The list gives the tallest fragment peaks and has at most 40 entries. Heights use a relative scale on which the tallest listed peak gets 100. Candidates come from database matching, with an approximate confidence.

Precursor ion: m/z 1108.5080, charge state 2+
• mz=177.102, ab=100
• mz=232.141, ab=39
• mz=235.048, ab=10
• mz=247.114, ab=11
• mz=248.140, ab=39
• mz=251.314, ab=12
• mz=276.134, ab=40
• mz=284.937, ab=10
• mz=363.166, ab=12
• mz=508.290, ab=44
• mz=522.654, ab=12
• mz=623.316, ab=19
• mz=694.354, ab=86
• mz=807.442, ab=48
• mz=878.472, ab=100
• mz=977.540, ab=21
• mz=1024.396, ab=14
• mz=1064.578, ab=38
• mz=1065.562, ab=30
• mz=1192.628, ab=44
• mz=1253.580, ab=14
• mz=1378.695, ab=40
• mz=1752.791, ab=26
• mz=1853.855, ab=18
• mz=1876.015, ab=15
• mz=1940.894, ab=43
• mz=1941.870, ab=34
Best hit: (cam)-FASTGDDSGEQSVALADYIGR, 0.70
Marked peaks:
177.102	a1
232.141	y2
248.140	a2
276.134	b2
363.166	b3
508.290	y4
623.316	y5
694.354	y6
807.442	y7
878.472	y8
977.540	y9
1024.396	b10
1064.578	y10
1192.628	y11
1378.695	y13
1752.791	y17
1853.855	y18
1940.894	y19

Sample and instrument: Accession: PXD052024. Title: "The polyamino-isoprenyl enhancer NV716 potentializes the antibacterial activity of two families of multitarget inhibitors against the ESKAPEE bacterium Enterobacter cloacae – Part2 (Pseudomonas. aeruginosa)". This one is from Pseudomonas aeruginosa BWHPSA046. Conditions of this sample: strain: PAO1; material: total cell lysate; extract: streptavidin enrichment of desthiobiotin-clicked proteins. The peptides result from digestion with trypsin. MS/MS acquired on Q Exactive Plus. These are deconvoluted peaks, so an ion of higher charge, the precursor included, can appear at its 1+ m/z.